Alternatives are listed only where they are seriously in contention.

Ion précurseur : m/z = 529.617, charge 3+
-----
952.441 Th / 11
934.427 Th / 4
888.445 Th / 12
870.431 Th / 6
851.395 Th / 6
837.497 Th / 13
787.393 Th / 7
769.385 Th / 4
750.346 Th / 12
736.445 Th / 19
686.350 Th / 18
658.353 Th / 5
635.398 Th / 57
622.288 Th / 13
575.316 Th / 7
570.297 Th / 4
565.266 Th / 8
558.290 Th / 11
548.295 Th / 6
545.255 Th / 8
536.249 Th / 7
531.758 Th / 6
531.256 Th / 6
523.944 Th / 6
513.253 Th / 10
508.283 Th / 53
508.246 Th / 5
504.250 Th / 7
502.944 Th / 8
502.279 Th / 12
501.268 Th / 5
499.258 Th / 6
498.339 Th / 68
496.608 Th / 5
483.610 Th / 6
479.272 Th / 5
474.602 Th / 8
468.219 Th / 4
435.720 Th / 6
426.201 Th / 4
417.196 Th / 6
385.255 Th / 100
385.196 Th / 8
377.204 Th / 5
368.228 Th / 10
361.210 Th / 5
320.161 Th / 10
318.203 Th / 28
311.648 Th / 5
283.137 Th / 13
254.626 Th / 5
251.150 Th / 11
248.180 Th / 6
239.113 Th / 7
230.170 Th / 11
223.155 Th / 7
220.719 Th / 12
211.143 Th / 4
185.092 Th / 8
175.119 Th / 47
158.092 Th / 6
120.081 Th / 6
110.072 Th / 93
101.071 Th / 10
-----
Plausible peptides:
1) [TMT6plex]-MM[Oxidation]GGQTTHLPLR	0.60
2) [TMT6plex]-M[Oxidation]MGGQTTHLPLR	0.40
Same sequence; the site is what is uncertain.
Protein: Protein translocase subunit SecY (secY, A0A6P1ZH25) | Protein positions: 256-267 | Protein's organism: Oceanidesulfovibrio marinus
Fragment assignments for the leading candidate:
175.119 → y1
385.255 → y3
498.339 → y4
635.398 → y5
318.203 → y5++
736.445 → y6
837.497 → y7
361.210 → b1
508.246 → b2
565.266 → b3
622.288 → b4
750.346 → b5
851.395 → b6
952.441 → b7
545.255 → b8++
158.092 → y1-NH3
368.228 → y3-NH3
501.268 → b3-CH4SO
558.290 → b4-CH4SO
686.350 → b5-CH4SO
787.393 → b6-CH4SO
888.445 → b7-CH4SO
934.427 → b7-H2O
536.249 → b8-H2O++
508.283 → prec-CH4SO+++
523.944 → prec-NH3+++
211.143 → int LP
223.155 → int HL-CO
239.113 → int TH
251.150 → int HL
468.219 → int QTTH
101.071 → Imm-Q
110.072 → Imm-H
230.170 → whole tag

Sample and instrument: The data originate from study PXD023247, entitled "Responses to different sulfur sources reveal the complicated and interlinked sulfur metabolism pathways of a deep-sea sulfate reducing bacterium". The sample material stems from Oceanidesulfovibrio marinus. The sample: run type: fraction series; strain: CS1; material: cells. Proteins were subjected to digestion with trypsin. Run on Q Exactive Plus, fragmented with HCD.